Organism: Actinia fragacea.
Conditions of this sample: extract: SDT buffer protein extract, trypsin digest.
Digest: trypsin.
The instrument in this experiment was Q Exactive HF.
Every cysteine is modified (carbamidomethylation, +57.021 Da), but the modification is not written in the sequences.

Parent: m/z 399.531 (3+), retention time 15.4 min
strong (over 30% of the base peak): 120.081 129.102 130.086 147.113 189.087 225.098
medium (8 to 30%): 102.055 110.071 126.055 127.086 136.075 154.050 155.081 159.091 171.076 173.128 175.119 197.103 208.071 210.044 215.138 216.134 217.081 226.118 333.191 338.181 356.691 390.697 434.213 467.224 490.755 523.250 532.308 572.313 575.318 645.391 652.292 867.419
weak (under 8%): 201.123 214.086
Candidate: SELSKEDFNK (99%)
Modifications: none
Share of listed intensity explained: 49%
Bonds covered: 6 of 9
Measured neutral mass: 1195.571 Da
Order not fixed by the main ion series: S1-E2, D7-N9
Fragment annotation: 129.102: y1-H2O, 189.087: a2, 147.113: y1, 120.081: Imm-F, 130.086: y1-NH3, 217.081: b2, 652.292: y5, 867.419: y7, 434.213: y7^2+, 102.055: Imm-E, 490.755: y8^2+, 390.697: y6^2+, 523.250: y4